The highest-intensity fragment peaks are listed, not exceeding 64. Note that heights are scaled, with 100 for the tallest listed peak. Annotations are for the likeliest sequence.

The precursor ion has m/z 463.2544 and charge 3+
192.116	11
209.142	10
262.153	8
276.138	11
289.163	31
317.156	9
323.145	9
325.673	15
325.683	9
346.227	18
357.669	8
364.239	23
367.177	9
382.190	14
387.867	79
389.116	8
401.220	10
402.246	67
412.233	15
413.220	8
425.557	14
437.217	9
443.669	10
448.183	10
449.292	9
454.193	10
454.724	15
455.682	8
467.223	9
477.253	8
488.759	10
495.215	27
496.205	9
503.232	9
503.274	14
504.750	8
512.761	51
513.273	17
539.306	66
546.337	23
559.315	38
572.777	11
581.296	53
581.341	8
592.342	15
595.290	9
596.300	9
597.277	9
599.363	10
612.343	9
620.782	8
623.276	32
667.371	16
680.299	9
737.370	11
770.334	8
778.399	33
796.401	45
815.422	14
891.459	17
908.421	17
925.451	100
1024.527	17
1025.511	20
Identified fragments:
mz,ion
289.163,y2
402.246,y3
539.306,y4
667.371,y5
796.401,y6
925.451,y7
1024.527,y8
512.761,y8++
581.296,y9++
387.867,y9+++
425.557,y10+++
364.239,b3
592.342,b5
325.673,y5-NH3++
778.399,y6-H2O
908.421,y7-NH3
572.777,y9-NH3++
346.227,b3-H2O
Leading candidate: LLHVEEQHLNR
ID confidence: very strong
Mods: none
Molecular formula: C60H98N20O18
Precursor mass error: +3.3 ppm
Share of listed intensity explained: 55%
Neutral mass: 1386.741 Da
Residues whose order the peaks leave open: N10-R11

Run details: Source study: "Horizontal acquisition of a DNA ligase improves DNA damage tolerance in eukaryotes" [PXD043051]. Sampled organism(s): Adineta vaga. Recorded for this sample: material: whole animal soluble protein extract. Enzyme used for proteolysis: trypsin. Note that the instrument was timsTOF Pro.